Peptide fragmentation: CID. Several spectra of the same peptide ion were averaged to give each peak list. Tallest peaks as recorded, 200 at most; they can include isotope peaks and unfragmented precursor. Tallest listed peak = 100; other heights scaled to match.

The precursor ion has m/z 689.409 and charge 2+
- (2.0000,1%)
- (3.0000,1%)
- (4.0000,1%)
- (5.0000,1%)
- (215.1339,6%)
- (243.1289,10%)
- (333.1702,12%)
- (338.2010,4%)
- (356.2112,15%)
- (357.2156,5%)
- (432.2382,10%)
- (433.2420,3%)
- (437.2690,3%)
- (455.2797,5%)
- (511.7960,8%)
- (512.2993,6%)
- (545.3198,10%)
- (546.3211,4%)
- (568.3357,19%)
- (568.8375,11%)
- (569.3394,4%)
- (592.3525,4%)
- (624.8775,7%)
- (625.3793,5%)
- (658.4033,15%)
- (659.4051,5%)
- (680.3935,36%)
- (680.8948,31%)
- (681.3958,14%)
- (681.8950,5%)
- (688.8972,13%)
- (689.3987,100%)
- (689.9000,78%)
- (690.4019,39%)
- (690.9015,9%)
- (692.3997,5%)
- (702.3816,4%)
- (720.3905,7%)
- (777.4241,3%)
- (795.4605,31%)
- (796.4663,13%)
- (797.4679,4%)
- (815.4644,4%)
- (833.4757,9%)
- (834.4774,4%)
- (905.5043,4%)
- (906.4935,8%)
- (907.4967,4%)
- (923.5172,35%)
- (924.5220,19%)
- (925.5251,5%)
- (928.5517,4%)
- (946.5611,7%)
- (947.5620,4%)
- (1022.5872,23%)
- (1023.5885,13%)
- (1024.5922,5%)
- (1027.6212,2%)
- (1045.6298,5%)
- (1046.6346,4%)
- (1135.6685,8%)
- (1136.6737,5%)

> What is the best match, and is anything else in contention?
ELLVQHLLVGEK, 99%

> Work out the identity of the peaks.
215.13 [a(2)+], 243.13 [b(2)+], 333.17 [y(3)+], 338.20 [b(3)-H2O+], 356.21 [b(3)+], 357.22 [b(3)+ isotope], 432.24 [y(4)+], 433.24 [y(4)+ isotope], 437.27 [b(4)-H2O+], 455.28 [b(4)+], 511.80 [y(9)++], 512.30 [y(9)++ isotope], 545.32 [y(5)+], 546.32 [y(5)+ isotope], 568.34 [y(10)++], 568.84 [y(10)++ isotope], 569.34 [y(10)++ 2nd isotope], 624.88 [y(11)++], 625.38 [y(11)++ isotope], 658.40 [y(6)+], 659.41 [y(6)+ isotope], 680.39 [precursor-H2O++], 680.89 [precursor-H2O++ isotope], 681.40 [precursor-H2O++ 2nd isotope], 681.90 [precursor-H2O++ 3rd isotope], 689.40 [precursor++], 689.90 [precursor++ isotope], 690.40 [precursor++ 2nd isotope], 690.90 [precursor++ 3rd isotope], 692.40 [a(6)+], 702.38 [b(6)-H2O+], 720.39 [b(6)+], 795.46 [y(7)+], 796.47 [y(7)+ isotope], 797.47 [y(7)+ 2nd isotope], 815.46 [b(7)-H2O+], 833.48 [b(7)+], 834.48 [b(7)+ isotope], 905.50 [y(8)-H2O+], 906.49 [y(8)-NH3+], 907.50 [y(8)-NH3+ isotope], 923.52 [y(8)+], 924.52 [y(8)+ isotope], 925.53 [y(8)+ 2nd isotope], 928.55 [b(8)-H2O+], 946.56 [b(8)+], 947.56 [b(8)+ isotope], 1022.59 [y(9)+], 1023.59 [y(9)+ isotope], 1024.59 [y(9)+ 2nd isotope], 1027.62 [b(9)-H2O+], 1045.63 [b(9)+], 1046.63 [b(9)+ isotope], 1135.67 [y(10)+], 1136.67 [y(10)+ isotope]

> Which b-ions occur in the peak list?
b2, b3, b4, b6, b7, b8 and b9.